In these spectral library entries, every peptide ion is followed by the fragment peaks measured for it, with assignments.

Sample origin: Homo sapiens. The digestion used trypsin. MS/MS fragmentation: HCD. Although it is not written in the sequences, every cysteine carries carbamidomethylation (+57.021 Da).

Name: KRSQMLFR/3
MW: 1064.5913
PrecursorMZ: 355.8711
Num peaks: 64
112.087 2 imm. R-17
120.081 9 imm. F
157.108 2 y1-18
158.093 4 y1-17
175.119 25 y1
185.103 3
186.622 2 b3(2+)
190.098 5
208.145 2
209.129 3
216.098 3 internal SQ
217.137 3 internal ML-28
227.132 2
228.140 11
233.165 2
242.138 10 b4-17(2+)
245.131 1 internal ML
251.150 1
261.143 7
266.999 4
268.177 13 b2-17
268.978 3
269.659 5
278.172 8
283.657 4 y4(2+)
285.010 16
285.147 2
292.169 2
293.661 3
299.145 2
304.177 2 y2-18
305.161 10 y2-17
307.659 3 b5-17(2+)
322.188 100 y2
344.520 6
350.196 18 prec-17(3+)
358.716 2
372.197 1 internal RSQ
372.236 5 b3
387.200 3
400.192 2
400.237 4
418.246 3 y3-17
435.272 99 y3
445.256 3
453.256 1
455.274 6
460.743 4 y7-17(2+)
465.258 2
466.240 4
469.257 11 y7(2+)
483.268 62 b4-17
500.291 5 b4
509.284 7
526.311 2
528.282 2
566.313 31 y4
569.288 2
586.315 6
597.282 11
614.308 31 b5-17
631.336 2 b5
677.346 5 y5-17
781.408 3 y6
Est. probability: 99%

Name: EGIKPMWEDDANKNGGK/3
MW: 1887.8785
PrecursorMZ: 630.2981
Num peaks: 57
102.055 15 a1
129.102 100 y1-18
130.064 18
131.132 3
133.127 3
136.075 5
147.112 4 y1
153.101 3
156.356 3
159.091 36 imm. W
169.060 4 b2-18
181.250 3
187.070 13 b2
187.085 4
201.105 6 internal PM-28
229.099 6 internal PM
254.148 4 b5-18(2+)
261.155 6 y3
344.689 14 y7(2+)
375.196 5 y4
376.009 3
402.199 5 y8(2+)
402.701 5
408.693 3
415.177 11 internal PMW
459.717 4 y9(2+)
503.298 8 y5
544.781 6
557.177 3
606.084 3
617.332 13 y6
617.774 6
618.344 4
618.618 5
619.281 5
624.294 45 prec-18(3+)
638.330 23 b6-18
656.344 10 b6
672.307 4
682.787 4 y12(2+)
688.366 13 y7
722.315 6 y13-18(2+)
731.320 43 y13(2+)
786.367 5 y8-17
787.355 4
795.365 13 y14(2+)
803.393 15 y8
824.401 16 b7-18
842.416 10 b7
901.395 4 y9-17
918.422 32 y9
1029.454 4 y10-18
1047.464 5 y10
1183.500 6 b10-18
1233.526 4 y11
1491.974 3
1563.316 3
Est. probability: 99%